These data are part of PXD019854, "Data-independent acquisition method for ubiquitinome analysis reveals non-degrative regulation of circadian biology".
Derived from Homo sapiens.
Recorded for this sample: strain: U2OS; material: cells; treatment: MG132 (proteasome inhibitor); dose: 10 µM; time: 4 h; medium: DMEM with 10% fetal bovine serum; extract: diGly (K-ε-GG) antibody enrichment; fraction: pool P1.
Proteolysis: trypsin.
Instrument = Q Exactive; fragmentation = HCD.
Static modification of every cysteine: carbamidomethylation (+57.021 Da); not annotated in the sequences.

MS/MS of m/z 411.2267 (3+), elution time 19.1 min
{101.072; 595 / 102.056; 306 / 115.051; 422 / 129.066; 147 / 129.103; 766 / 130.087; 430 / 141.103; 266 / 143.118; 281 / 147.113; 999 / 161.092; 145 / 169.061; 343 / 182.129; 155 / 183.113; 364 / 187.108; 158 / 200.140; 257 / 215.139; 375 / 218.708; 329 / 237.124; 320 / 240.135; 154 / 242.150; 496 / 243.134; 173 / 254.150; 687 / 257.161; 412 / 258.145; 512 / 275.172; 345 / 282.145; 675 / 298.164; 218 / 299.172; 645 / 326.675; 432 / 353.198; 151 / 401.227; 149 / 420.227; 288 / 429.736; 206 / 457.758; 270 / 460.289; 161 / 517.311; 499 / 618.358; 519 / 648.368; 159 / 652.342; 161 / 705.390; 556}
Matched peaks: y1 147.113, y1-H2O 129.103, b3-H2O 282.145, internal GLQ 299.172, Imm-Q 101.072, y5 705.390, y4 618.358, y2-NH3 258.145, y3 517.311, y1-NH3 130.087, y2-H2O 257.161, y2 275.172, b2-H2O 169.061, a1 102.056, y7-H2O++ 457.758, y5++ 353.198
Proposed sequence: EGLQVSTK(+114.04)QK (99%)
Modifications: a diglycine remnant of ubiquitin on K8
Backbone bonds with an ion: 5 of 9
From protein: Mediator of RNA polymerase II transcription subunit 12 (MED12, Q93074)
Organism: Homo sapiens
Neutral mass: 1230.658 Da
Residues the ladder does not order: E1-V5